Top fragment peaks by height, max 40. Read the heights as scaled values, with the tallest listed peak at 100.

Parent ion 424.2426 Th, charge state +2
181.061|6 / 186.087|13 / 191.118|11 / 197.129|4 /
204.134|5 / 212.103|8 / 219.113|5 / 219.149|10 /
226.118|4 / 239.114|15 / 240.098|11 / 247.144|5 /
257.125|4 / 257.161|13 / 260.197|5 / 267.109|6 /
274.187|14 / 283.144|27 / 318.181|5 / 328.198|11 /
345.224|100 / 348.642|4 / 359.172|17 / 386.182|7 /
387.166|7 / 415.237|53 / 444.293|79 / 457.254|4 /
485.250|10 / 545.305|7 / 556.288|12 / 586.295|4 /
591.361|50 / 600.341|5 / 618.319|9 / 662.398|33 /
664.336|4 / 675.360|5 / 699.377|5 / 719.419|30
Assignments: y2 = 274.187; y3 = 345.224; y4 = 444.293; y5 = 591.361; y6 = 662.398; y7 = 719.419; b2 = 186.087; b3 = 257.125; y2-NH3 = 257.161; y3-NH3 = 328.198; b3-H2O = 239.114; b3-NH3 = 240.098; b4-H2O = 386.182; b4-NH3 = 387.166; b5-H2O = 485.250; b6-H2O = 556.288; parent-H2O^2 = 415.237; AF-CO internal = 191.118; AF internal = 219.113; FV-CO internal = 219.149; FV internal = 247.144; AFV internal = 318.181
Likeliest peptide: QGAFVAVR (confidence 99%)
Modified residues: none; Molecular formula: C38H62N12O10; Calculated monoisotopic mass: 846.4712 Da; Error: -0.6 ppm; Matched intensity: 79%; Bonds covered: 6 of 7; Species: Chlorobaculum tepidum

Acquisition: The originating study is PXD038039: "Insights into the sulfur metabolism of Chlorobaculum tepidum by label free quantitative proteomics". Sample origin: Chlorobaculum tepidum TLS. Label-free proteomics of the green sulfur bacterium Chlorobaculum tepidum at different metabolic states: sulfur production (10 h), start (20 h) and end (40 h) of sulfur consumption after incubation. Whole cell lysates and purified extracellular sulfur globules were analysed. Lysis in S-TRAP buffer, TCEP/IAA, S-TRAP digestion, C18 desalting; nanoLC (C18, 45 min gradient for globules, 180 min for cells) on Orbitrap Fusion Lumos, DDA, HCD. Recorded for this sample: material: whole cell lysate; time: 40 hours post incubation. Protein digestion was performed with trypsin. The peptide ions were fragmented by HCD.